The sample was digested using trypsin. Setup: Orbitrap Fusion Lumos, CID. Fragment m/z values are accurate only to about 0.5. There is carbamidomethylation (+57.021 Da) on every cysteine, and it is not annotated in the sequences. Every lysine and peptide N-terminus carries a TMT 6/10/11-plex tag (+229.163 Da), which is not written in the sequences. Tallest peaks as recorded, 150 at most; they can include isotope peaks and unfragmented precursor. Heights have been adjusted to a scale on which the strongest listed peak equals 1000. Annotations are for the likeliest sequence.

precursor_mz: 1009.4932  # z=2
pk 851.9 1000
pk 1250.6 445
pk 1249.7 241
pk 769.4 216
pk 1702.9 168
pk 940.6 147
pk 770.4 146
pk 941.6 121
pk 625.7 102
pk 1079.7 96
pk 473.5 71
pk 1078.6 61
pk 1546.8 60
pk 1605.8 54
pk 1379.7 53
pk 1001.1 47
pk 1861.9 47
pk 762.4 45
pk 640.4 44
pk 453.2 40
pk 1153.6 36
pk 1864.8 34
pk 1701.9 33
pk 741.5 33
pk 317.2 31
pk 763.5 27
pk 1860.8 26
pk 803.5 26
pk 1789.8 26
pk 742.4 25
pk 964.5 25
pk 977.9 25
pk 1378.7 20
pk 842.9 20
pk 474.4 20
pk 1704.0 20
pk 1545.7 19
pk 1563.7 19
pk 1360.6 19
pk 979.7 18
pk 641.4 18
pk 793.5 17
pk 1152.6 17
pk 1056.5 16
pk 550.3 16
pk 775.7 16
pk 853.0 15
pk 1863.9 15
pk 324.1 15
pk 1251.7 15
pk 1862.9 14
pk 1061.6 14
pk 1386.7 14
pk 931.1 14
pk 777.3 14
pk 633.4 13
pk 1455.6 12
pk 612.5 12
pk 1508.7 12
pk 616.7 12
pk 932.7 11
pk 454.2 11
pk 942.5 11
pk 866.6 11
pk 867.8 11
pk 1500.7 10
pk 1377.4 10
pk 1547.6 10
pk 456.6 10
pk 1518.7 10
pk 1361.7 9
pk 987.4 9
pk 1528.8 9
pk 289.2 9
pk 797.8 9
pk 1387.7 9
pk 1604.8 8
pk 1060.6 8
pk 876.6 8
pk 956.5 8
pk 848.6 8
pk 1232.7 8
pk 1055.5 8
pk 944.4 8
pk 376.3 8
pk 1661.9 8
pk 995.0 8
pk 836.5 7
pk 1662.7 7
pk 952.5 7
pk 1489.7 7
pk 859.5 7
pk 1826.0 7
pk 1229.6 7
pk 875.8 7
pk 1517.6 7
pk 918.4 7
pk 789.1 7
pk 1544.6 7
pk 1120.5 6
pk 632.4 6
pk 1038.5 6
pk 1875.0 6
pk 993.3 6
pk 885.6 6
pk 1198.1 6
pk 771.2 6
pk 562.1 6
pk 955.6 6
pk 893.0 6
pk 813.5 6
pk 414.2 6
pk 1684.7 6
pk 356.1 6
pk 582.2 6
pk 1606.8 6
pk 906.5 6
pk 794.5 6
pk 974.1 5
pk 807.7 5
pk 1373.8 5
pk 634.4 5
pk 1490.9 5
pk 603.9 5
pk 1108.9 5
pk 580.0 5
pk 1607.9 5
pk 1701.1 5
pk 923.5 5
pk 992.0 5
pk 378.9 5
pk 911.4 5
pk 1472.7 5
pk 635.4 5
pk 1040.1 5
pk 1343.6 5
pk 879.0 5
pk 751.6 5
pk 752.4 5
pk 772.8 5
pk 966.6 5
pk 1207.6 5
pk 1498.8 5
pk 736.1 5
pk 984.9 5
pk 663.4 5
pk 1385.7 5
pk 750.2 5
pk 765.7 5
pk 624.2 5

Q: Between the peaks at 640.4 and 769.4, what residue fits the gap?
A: The residue matching the gap of 129.0 is glutamate (E), residue mass 129.0.

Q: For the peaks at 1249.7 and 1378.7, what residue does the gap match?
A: Between the peaks lies a gap of 129.0, matching glutamate (E), for which the residue mass is 129.0.

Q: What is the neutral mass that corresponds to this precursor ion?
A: A neutral mass of 2016.972 Da follows from (m/z − 1.00728) × 2.

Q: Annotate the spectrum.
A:
ion	m/z
y12 2+	851.9
y8	1249.7
b5	769.4
y5	940.6
y8 2+	625.7
y2	473.5
b8	1078.6
b4	640.4
y12	1701.9
a5	741.5
b1	317.2
y9	1378.7
y2 iso1	474.4
b4 iso1	641.4

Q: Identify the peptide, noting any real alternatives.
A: SPPEEPPDFCCPK
Match confidence: 99%

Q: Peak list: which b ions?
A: b1, b4, b5 and b8.